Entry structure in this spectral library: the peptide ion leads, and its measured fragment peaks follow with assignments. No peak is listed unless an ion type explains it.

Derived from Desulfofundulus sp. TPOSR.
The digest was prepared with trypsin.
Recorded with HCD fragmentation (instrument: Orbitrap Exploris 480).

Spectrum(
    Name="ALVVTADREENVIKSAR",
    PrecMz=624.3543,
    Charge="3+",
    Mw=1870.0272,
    mz=[157.134, 171.150, 175.120, 185.129, 199.146, 284.198, 333.190, 461.284, 529.956, 562.978, 574.369, 600.674, 601.339, 658.852, 694.371, 735.893, 736.386, 744.895, 785.426, 785.919, 787.482, 794.430, 834.960, 835.455, 843.964, 900.506, 1198.610],
    intensity=[342, 57, 38, 387, 27, 186, 31, 71, 51, 128, 74, 29, 107, 51, 170, 21, 59, 764, 35, 81, 23, 999, 23, 61, 683, 31, 28],
    annotation=["a2", "int VV-CO", "y1", "b2", "int VV", "b3", "y3", "y4", "y14 3+", "y15 3+", "y5", "y16 3+", "y10 2+", "y11 2+", "y12 2+", "y13-H2O 2+", "y13-NH3 2+", "y13 2+", "y14-H2O 2+", "y14-NH3 2+", "y7", "y14 2+", "y15-H2O 2+", "y15-NH3 2+", "y15 2+", "y16 2+", "b11"]
)
Estimated confidence: firm, 99%